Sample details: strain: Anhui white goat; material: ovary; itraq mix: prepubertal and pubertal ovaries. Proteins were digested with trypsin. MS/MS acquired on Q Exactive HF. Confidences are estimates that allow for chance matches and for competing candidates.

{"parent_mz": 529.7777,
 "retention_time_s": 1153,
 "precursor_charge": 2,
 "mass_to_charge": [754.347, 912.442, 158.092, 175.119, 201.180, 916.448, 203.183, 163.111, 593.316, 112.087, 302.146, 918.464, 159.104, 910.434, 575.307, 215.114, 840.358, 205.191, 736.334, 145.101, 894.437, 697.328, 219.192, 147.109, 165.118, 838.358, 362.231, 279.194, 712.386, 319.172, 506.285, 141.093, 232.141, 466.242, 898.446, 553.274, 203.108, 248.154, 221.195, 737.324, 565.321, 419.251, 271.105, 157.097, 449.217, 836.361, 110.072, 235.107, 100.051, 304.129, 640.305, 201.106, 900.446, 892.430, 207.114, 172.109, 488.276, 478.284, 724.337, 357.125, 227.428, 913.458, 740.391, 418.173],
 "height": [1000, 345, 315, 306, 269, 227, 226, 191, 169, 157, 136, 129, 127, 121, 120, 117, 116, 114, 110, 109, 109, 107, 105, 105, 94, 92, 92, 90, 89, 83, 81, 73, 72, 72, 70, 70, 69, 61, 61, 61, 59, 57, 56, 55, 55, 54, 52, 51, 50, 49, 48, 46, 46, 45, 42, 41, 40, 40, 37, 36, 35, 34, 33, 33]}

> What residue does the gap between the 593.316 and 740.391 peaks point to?
Observed 147.075, residue mass 147.068, matched to phenylalanine (F).

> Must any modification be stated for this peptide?
Yes, record an iTRAQ 8-plex tag on the N-terminus.

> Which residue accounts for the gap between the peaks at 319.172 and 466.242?
The gap comes to 147.070. The residue that fits is phenylalanine (F), residue mass 147.068.

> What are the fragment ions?
175.119 y1 +R, 232.141 y2 +G, 319.172 y3 +S, 466.242 y4 +F, 553.274 y5 +S, 640.305 y6 +S, 697.328 y7 +G, 362.231 b1 +[+304.2054]-G, 419.251 b2 +G, 506.285 b3 +S, 593.316 b4 +S, 740.391 b5 +F, 158.092 y1-NH3, 215.114 y2-NH3, 302.146 y3-NH3, 449.217 y4-NH3, 488.276 b3-H2O, 575.307 b4-H2O, 565.321 a4, 112.087 R-NH3 immonium

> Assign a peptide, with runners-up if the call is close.
[+304.2054]-GGSSFSGR
Certainty: secure, 99%

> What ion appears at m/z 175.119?
m/z 175.119 is labelled y1, which refers to the last residue (R), charge 1+.